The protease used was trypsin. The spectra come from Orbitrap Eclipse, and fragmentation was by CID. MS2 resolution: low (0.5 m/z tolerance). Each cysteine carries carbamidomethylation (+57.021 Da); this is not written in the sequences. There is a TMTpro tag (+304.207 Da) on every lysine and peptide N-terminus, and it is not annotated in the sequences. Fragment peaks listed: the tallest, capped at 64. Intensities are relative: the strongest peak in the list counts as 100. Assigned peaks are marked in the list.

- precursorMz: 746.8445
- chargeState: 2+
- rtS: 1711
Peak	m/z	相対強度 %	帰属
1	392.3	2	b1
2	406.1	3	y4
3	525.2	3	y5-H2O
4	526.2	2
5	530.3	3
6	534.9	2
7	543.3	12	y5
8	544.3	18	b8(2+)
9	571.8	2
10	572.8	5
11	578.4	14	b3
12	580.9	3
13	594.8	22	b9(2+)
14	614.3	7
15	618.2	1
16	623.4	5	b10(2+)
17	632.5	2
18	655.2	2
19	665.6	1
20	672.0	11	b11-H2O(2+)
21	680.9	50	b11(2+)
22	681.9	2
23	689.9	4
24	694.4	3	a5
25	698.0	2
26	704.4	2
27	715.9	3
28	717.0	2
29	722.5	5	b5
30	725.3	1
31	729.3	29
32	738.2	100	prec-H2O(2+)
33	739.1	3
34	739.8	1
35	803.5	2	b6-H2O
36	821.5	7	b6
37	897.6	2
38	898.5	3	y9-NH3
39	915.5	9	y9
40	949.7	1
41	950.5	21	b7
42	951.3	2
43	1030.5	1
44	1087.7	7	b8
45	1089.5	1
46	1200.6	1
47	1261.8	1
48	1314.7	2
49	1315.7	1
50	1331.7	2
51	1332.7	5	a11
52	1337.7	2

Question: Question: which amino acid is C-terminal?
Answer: Asparagine (N).

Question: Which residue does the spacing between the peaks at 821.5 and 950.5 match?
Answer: Measured gap 129.0 versus residue mass 129.0: a match to glutamate (E).

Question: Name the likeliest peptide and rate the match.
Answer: {"SADGSVEHTGDN": "almost certain"}

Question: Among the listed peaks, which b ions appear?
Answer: b1, b3, b5, b6, b7, b8, b9, b10 and b11.

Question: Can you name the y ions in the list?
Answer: y4, y5 and y9.